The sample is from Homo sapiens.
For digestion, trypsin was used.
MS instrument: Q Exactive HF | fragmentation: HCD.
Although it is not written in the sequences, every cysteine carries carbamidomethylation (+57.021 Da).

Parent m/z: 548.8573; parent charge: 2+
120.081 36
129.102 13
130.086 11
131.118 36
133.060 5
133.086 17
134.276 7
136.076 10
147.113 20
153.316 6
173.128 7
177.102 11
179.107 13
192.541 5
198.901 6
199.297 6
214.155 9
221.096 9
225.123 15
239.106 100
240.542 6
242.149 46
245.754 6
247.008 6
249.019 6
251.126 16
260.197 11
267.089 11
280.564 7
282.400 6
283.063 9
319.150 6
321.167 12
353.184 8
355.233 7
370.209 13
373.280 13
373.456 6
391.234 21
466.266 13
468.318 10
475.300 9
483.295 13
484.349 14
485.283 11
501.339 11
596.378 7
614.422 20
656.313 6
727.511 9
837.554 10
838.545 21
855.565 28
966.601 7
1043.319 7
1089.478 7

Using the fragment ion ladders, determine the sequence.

The neutral mass calculated from the precursor m/z 548.8573 and charge 2+ is 1095.700 Da.

Reading from the C-terminal end, the y series starts at water plus a proton (19.018):
y1 147.113: +128.095 = K
y2 260.197: +113.084 = L/I
y3 373.280: +113.083 = L/I
y4 501.339: +128.059 = Q
y5 614.422: +113.083 = L/I
y6 727.511: +113.089 = L/I
y7 855.565: +128.054 = Q
Delta (MH+ - last y): 241.14 = a gap that fits L/I + Q (order open)

b series, read from the N-terminus, beginning at a proton (1.007):
b2 242.149: +241.142 = a gap that fits L/I + Q (order open)
b3 370.209: +128.060 = Q
b4 483.295: +113.086 = L/I
b5 596.378: +113.083 = L/I

Partial sequence: <241.142>QLLQLLK. Each L may be isoleucine.

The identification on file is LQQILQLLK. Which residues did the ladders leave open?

The gap of 241.142 is LQ, calculated 241.143.
Peptide mass: 1095.702 Da (calculated).

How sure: confident, 99%
Explained peaks:
m/z 129.102: y1-H2O
m/z 130.086: y1-NH3
m/z 147.113: y1
m/z 214.155: a2
m/z 225.123: b2-NH3
m/z 242.149: b2
m/z 260.197: y2
m/z 353.184: b3-NH3
m/z 355.233: int. QIL
m/z 370.209: b3
m/z 373.280: y3
m/z 466.266: b4-NH3
m/z 468.318: int. ILQL
m/z 483.295: b4
m/z 501.339: y4
m/z 596.378: b5
m/z 614.422: y5
m/z 727.511: y6
m/z 838.545: y7-NH3
m/z 855.565: y7
m/z 966.601: y8-NH3